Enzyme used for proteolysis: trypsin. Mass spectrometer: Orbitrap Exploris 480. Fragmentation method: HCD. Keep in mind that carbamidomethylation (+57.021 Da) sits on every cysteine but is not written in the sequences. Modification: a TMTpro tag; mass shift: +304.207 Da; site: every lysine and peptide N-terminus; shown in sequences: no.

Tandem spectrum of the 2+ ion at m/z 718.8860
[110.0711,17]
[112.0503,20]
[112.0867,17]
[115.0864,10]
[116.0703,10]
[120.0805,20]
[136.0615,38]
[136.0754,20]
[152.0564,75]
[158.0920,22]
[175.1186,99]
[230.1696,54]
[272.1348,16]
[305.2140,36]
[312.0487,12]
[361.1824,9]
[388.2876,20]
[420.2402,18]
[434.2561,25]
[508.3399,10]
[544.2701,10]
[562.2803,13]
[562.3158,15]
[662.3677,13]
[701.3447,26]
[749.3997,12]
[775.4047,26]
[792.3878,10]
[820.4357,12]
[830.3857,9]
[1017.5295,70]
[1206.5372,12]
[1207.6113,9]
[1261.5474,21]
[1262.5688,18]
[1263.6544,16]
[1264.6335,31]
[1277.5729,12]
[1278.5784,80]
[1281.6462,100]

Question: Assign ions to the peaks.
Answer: 175.12 y1 +R; 775.40 y7; 1017.53 y9 +LE; 420.24 b1 +D; 662.37 b3 +LE; 749.40 b4 +S; 820.44 b5 +A; 158.09 y1-17; 272.13 y2-17; 112.09 Imm-R-17; 305.21 whole tag

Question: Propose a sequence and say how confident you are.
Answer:
* DLESAQSLNR: 0.99

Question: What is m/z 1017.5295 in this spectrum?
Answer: That's y9 at m/z 1017.5295, in other words the last 9 residues (LESAQSLNR), charge 1+.